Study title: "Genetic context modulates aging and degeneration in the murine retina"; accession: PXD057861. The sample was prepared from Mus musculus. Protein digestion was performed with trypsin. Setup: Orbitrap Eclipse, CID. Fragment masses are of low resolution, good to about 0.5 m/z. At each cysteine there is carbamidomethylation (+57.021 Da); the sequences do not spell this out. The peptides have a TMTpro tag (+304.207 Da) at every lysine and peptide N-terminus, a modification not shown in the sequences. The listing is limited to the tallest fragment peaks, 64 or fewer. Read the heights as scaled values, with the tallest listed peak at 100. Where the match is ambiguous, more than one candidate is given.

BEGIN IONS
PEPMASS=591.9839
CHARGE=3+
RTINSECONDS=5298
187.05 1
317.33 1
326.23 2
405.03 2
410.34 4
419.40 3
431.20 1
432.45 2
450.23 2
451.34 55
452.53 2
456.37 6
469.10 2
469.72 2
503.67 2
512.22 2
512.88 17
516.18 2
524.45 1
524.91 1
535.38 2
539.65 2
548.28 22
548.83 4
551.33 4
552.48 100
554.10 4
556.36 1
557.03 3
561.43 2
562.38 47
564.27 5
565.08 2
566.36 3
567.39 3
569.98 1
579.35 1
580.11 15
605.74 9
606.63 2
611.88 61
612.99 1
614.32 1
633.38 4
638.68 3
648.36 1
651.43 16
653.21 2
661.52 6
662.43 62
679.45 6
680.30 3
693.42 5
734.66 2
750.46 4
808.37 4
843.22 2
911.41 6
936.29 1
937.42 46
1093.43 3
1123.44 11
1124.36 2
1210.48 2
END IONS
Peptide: CDIDEWVTK (near certain, 99%)
Mods: only the fixed ones; Monoisotopic mass: 1772.9264 Da; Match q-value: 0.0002; From protein: Retinoschisin (Rs1, Q9Z1L4); Position in protein: 142-150; Species: Mus musculus; Stretches of unproven order: C1-D2
Assignments: y3^2 (326.23); y4-18^2 (410.34); y4^2 (419.40); y1 (451.34); y1+i (452.53); y2 (552.48); b6^2 (562.38); b2 (580.11); b7^2 (611.88); y3-18 (633.38); y3 (651.43); b8^2 (662.43); b3 (693.42); b4 (808.37); b5 (937.42); b6 (1123.44); b6+i (1124.36)